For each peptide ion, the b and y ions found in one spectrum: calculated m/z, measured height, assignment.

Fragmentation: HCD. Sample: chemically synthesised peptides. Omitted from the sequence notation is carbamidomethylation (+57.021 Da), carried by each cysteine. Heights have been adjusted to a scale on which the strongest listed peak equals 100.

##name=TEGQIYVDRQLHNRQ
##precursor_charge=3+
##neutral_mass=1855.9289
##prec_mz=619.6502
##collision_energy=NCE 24
mass/charge,Height,ion
231.098,50,b2+
277.643,1,y4++
288.119,5,b3+
416.178,11,b4+
417.220,1,y3+
476.265,9,y7++
529.262,5,b5+
533.779,5,y8++
554.279,4,y4+
583.313,9,y9++
664.845,44,y10++
721.387,31,y11++
785.416,8,y12++
813.927,100,y13++
878.448,6,y14++
//

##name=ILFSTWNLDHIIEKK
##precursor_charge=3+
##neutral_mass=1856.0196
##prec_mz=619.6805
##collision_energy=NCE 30
mass/charge,Height,ion
147.113,9,y1+
227.175,41,b2+
275.208,14,y2+
374.244,2,b3+
404.250,6,y3+
517.334,7,y4+
555.319,4,y9++
630.419,4,y5+
648.359,14,y10++
698.883,19,y11++
742.399,35,y12++
767.477,12,y6+
815.933,100,y13++
872.475,20,y14++
882.504,8,y7+
995.588,6,y8+
1109.631,10,y9+
1227.616,4,b10+
1295.711,3,y10+
1396.758,1,y11+
//

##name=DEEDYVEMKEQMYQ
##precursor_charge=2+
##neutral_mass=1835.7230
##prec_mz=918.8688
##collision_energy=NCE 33
mass/charge,Height,ion
147.076,94,y1+
245.077,100,b2+
310.140,68,y2+
374.119,30,b3+
441.180,5,y3+
489.146,56,b4+
569.239,5,y4+
652.210,23,b5+
698.281,2,y5+
751.278,11,b6+
826.376,21,y6+
880.321,11,b7+
957.417,13,y7+
1011.361,3,b8+
1086.459,18,y8+
1185.528,11,y9+
1268.499,5,b10+
1396.557,7,b11+
//